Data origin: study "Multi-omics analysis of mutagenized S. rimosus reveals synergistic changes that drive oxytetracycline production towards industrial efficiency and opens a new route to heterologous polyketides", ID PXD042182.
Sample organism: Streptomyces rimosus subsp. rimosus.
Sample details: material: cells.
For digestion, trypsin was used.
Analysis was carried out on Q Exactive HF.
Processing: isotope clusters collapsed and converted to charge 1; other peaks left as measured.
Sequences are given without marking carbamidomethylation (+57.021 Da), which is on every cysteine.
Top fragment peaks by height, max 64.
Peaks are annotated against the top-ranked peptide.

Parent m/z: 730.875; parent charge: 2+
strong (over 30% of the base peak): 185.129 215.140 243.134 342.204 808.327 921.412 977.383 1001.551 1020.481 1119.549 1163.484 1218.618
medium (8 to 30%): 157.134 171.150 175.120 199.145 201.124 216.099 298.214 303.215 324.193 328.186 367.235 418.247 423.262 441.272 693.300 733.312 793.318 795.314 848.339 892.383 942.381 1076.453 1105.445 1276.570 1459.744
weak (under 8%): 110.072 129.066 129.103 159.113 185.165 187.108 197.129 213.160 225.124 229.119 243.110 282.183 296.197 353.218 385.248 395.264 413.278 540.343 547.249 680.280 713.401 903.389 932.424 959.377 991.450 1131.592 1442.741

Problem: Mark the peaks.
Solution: 1020.481 y8; 921.412 y7; 1119.549 y9; 243.134 b2; 342.204 b3; 215.140 a2; 808.327 y6; 1218.618 y10; 693.300 y5; 441.272 b4; 324.193 b3-H2O; 199.145 VV internal; 303.215 y2; 171.150 VV-CO internal; 328.186 VLD internal; 298.214 VVV internal; 423.262 b4-H2O; 201.124 LD-CO internal; 225.124 b2-H2O; 413.278 a4; 185.165 IV-CO internal; 213.160 IV internal; 540.343 b5; 229.119 LD internal; 129.103 y1-H2O

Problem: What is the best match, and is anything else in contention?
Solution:
1) EIVVVLDCDDRK 0.99

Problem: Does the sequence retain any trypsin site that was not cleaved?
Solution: missed=1; after R11.

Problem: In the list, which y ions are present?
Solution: y2, y5, y6, y7, y8, y9 and y10.

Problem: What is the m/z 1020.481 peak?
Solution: Peak at m/z 1020.481, assigned y8: the last 8 residues (VLDCDDRK), charge 1+.